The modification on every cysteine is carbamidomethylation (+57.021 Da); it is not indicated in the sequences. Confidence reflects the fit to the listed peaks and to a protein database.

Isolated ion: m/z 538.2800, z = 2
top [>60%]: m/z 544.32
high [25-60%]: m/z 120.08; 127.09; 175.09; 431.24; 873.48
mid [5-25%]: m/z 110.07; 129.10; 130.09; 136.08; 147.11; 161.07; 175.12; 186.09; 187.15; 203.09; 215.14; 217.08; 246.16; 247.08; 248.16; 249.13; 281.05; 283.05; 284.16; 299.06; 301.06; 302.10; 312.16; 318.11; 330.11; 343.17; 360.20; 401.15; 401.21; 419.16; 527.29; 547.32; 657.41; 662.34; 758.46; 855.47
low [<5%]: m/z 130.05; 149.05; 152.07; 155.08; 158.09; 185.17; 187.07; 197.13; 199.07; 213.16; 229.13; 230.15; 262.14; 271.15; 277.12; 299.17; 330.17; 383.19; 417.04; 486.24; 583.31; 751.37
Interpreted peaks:
y1-NH3+: 158.09
a2+: 175.09
y1+: 175.12
int. TI-CO: 187.15
int. TI-H2O: 197.13
int. DT-H2O: 199.07
b2+: 203.09
int. TI: 215.14
int. DT: 217.08
y2-NH3+: 229.13
y2+: 246.16
int. MD: 247.08
int. LAN: 299.17
int. DTI-H2O: 312.16
b3+: 318.11
int. DTI: 330.17
y3-NH3+: 343.17
y3+: 360.20
b4-H2O+: 401.15
b4+: 419.16
y4+: 431.24
y5+: 544.32
y6+: 657.41
y7+: 758.46
y8-H2O+: 855.47
y8+: 873.48
Proposed peptide: AMDTILANAR - 90%
Mods: none
Calculated mass: 1074.5492 Da
Protein: Glucosamine-6-phosphate deaminase 1 (GNPDA1, P46926)
Location: 163-172
Observed mass: 1074.545 Da

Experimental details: The sample was sourced from Homo sapiens. The method of fragmentation was HCD.